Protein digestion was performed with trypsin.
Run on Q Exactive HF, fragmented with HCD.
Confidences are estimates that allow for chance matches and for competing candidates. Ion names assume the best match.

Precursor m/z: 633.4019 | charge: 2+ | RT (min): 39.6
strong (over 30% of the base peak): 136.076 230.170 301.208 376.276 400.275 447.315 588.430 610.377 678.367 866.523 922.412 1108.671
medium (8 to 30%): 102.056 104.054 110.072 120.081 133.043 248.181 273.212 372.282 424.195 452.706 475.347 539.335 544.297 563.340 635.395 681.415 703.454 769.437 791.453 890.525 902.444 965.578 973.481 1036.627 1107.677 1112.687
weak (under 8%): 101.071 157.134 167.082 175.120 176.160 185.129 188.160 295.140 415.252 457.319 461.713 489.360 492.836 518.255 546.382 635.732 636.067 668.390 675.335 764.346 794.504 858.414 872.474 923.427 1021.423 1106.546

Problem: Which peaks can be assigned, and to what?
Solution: 376.276: y1; 475.347: y2; 588.430: y3; 703.454: y4; 866.523: y5; 965.578: y6; 301.208: b1; 400.275: b2; 563.340: b3; 678.367: b4; 791.453: b5; 890.525: b6; 273.212: a1; 372.282: a2; 136.076: Imm-Y; 230.170: whole tag

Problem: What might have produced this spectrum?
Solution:
  [TMT6plex]-AVYDIVK[TMT6plex] | 0.90